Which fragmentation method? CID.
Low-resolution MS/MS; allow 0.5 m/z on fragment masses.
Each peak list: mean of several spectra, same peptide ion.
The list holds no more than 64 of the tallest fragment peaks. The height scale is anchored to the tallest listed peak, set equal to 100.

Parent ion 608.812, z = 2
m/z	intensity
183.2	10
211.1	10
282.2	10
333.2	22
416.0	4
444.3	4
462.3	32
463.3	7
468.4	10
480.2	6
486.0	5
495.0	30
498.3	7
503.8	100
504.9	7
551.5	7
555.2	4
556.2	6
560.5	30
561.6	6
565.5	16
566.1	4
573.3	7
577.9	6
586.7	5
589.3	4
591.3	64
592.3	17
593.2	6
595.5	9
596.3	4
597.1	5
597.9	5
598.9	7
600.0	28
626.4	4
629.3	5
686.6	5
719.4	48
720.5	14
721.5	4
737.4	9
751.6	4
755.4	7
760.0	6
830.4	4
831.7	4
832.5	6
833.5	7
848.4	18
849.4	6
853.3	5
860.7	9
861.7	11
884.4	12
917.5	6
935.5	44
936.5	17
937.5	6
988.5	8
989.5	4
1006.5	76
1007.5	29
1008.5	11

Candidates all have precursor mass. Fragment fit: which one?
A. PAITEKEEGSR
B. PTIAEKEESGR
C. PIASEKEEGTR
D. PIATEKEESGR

The answer is C. Matched b and y fragment ions: 4 for A, 1 for B, 16 for C and 7 for D.

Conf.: 99%
Annotated peaks: 503.8 (y9++), 1006.5 (y9+), 591.3 (y5+), 719.4 (y6+), 935.5 (y8+), 462.3 (y4+), 495.0 (y9-H2O++), 560.5 (y10++), 1007.5 (y9+ isotope), 600.0 (p-H2O++), 333.2 (y3+), 848.4 (y7+), 936.5 (y8+ isotope), 592.3 (y5+ isotope), 720.5 (y6+ isotope), 884.4 (b8+), 183.2 (a2+), 211.1 (b2+), 468.4 (y8++), 282.2 (b3+), 737.4 (b7-H2O+), 988.5 (y9-H2O+), 498.3 (b5+), 755.4 (b7+), 573.3 (y5-H2O+), 463.3 (y4+ isotope), 480.2 (b5-H2O+), 849.4 (y7+ isotope), 917.5 (y8-H2O+), 830.4 (y7-H2O+), 626.4 (b6+), 444.3 (y4-H2O+)